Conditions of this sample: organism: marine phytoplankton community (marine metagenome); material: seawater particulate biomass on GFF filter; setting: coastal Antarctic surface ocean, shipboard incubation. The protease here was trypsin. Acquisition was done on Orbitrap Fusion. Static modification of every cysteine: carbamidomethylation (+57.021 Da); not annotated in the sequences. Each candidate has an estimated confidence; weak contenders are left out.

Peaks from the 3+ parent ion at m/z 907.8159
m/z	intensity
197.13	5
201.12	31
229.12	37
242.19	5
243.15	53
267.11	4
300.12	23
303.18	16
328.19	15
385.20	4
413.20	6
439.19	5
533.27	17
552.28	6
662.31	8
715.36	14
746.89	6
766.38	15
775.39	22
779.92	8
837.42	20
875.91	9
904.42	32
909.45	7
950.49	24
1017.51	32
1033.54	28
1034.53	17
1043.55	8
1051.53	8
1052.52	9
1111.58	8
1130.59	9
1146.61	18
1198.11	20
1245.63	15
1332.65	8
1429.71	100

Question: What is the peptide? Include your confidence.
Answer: DLVATHEALTLKPSDILEIETEQR - 0.99

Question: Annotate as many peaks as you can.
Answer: 303.18 y2, 533.27 y4, 662.31 y5, 775.39 y6, 904.42 y7, 1017.51 y8, 1130.59 y9, 1245.63 y10, 1332.65 y11, 1429.71 y12, 715.36 y12²⁺, 1111.58 y19²⁺, 229.12 b2, 328.19 b3, 766.38 b7, 837.42 b8, 950.49 b9, 1051.53 b10, 1034.53 y18-NH3²⁺, 1033.54 b10-H2O, 1146.61 b11-H2O, 201.12 a2, 242.19 internal LK, 267.11 internal HE, 300.12 internal PSD, 413.20 internal PSDI

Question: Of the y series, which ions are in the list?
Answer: y2, y4, y5, y6, y7, y8, y9, y10, y11, y12 and y19.

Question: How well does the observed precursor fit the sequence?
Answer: m/z calculated: 907.8150. Resulting error: +1.0 ppm.